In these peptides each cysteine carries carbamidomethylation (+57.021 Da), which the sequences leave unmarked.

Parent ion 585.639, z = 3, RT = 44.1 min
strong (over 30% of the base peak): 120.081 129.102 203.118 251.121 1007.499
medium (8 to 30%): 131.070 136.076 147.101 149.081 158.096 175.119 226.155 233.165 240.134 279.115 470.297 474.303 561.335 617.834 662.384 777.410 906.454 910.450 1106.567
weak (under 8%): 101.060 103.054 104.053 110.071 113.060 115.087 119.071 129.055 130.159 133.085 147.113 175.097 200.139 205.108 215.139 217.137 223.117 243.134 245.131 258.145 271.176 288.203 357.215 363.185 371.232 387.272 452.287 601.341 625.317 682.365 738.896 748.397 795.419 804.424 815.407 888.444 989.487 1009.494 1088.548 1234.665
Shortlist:
1) FMLEKVTEDTSSVLR (0.99)
PTMs: none
Theoretical neutral mass: 1753.8920 Da
Intensity explained: 58%
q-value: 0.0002
Protein: Propionyl-CoA carboxylase alpha chain, mitochondrial (PCCA, P05165)
Residues: 649-663
Species: Homo sapiens
Neutral mass: 1753.895 Da
Explained peaks: 104.053 is immonium M | 120.081 is immonium F | 175.119 is y1 | 215.139 is int(LE-CO) | 217.137 is int(ML-CO) | 240.134 is int(EK-H2O) | 243.134 is int(LE) | 245.131 is int(ML) | 251.121 is a2 | 258.145 is int(EK) | 271.176 is y2-NH3 | 279.115 is b2 | 288.203 is y2 | 357.215 is int(EKV) | 371.232 is int(LEK) | 387.272 is y3 | 470.297 is int(LEKV) | 474.303 is y4 | 561.335 is y5 | 617.834 is y11++ | 662.384 is y6 | 682.365 is y12++ | 738.896 is y13++ | 748.397 is b6 | 777.410 is y7 | 795.419 is y14-H2O++ | 804.424 is y14++ | 888.444 is y8-H2O | 906.454 is y8 | 989.487 is y9-H2O | 1007.499 is y9 | 1088.548 is y10-H2O | 1106.567 is y10 | 1234.665 is y11

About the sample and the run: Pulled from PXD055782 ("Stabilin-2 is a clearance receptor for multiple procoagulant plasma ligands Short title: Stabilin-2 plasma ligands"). The biological material was derived from Homo sapiens. For digestion, trypsin was used. Instrument = Q Exactive; fragmentation = HCD.